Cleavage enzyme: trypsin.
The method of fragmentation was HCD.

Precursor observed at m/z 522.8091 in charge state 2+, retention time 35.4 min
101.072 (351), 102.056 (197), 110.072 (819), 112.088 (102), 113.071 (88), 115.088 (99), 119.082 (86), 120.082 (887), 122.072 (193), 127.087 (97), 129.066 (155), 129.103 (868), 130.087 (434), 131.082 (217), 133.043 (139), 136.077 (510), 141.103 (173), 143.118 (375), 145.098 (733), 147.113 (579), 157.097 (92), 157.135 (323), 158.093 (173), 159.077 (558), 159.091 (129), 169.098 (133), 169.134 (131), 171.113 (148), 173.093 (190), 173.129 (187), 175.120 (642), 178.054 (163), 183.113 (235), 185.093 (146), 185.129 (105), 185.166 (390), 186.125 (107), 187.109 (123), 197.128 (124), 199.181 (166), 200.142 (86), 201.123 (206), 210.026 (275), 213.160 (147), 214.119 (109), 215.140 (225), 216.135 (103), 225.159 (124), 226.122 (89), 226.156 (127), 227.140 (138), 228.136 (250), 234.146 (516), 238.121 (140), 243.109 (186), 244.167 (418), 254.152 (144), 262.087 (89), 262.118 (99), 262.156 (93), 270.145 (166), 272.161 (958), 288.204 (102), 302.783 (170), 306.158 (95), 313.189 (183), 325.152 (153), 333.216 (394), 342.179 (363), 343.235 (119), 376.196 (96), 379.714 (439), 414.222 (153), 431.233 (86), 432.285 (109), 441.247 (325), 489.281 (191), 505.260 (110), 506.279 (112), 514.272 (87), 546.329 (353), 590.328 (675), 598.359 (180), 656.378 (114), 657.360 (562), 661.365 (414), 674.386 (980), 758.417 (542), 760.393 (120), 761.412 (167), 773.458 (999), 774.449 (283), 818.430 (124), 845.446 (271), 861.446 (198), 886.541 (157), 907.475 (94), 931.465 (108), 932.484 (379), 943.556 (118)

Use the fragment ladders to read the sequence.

Precursor m/z = 522.8091, charge = 2+, neutral mass = 1043.604 Da.

y ladder, read from the C-terminal end, beginning with water plus a proton (19.018):
y1 147.113: +128.095 = K
y2 234.146: +87.033 = S
y3 333.216: +99.070 = V
y4 432.285: +99.069 = V
y5 546.329: +114.044 = N
y6 674.386: +128.057 = Q
y7 773.458: +99.072 = V
y8 886.541: +113.083 = L/I
y9 943.556: +57.015 = G
MH+ exceeds the last y ion by 101.05, corresponding to T

b ladder (N-terminus first), start = proton (1.007):
b2 159.077: +158.070 = a gap that may be A + S, or G + T (this step gives no order)
b3 272.161: +113.084 = L/I

TGLVQNVVSK is the matched peptide, and its calculated mass is 1043.598 Da. The masses do not tell L from I, so that choice is not read from the ladders.

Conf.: very strong, 99%
Fragment matches:
101.072,imm. Q
129.103,y1-H2O+
130.087,y1-NH3+
131.082,a2+
147.113,y1+
159.077,b2+
216.135,y2-H2O+
234.146,y2+
244.167,a3+
254.152,b3-H2O+
272.161,b3+
313.189,int NVV
333.216,y3+
342.179,int VQN
432.285,y4+
441.247,int VQNV
546.329,y5+
656.378,y6-H2O+
657.360,y6-NH3+
674.386,y6+
773.458,y7+
886.541,y8+
943.556,y9+